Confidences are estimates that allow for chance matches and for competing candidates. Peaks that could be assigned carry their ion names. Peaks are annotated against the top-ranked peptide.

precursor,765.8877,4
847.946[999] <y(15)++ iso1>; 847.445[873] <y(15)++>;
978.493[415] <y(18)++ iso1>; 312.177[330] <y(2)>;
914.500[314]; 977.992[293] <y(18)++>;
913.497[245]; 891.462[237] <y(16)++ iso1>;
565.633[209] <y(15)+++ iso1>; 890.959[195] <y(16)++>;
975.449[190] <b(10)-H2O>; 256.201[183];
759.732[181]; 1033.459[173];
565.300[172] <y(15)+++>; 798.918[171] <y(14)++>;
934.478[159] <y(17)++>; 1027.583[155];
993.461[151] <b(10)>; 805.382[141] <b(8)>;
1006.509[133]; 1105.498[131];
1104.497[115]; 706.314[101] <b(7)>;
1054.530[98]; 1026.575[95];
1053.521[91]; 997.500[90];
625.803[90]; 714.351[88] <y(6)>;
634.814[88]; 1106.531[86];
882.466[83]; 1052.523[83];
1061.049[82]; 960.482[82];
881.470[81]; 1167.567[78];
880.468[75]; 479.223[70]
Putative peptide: GEHPGDLVSTLSSSPPDATLSLK(cam)SISDHR (confidence 25%); else GEHPGDLVSTLSSSPPD(cam)ATLSLKSISDHR (confidence 15%)
Localization is not certain.
Observed mass: 3059.522 Da

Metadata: Taxonomy: Arabidopsis thaliana. The study investigates how N-glycosylation of the plant receptor kinase MIK2 promotes recognition of SCOOP peptides and co-receptor BAK1 binding. MIK2-HA was immunopurified from transgenic Arabidopsis seedlings and its N-glycosylation sites were mapped by LC-MS/MS; a single run is provided. The sample: material: seedlings, MIK2-HA gel band; genotype: 35S::MIK2-HA overexpression; time: 2 weeks; medium: 1/2 MS plates; extract: anti-HA immunoprecipitation, in-gel trypsin digest. The protease here was trypsin. Instrument = Orbitrap Fusion Lumos; fragmentation = HCD.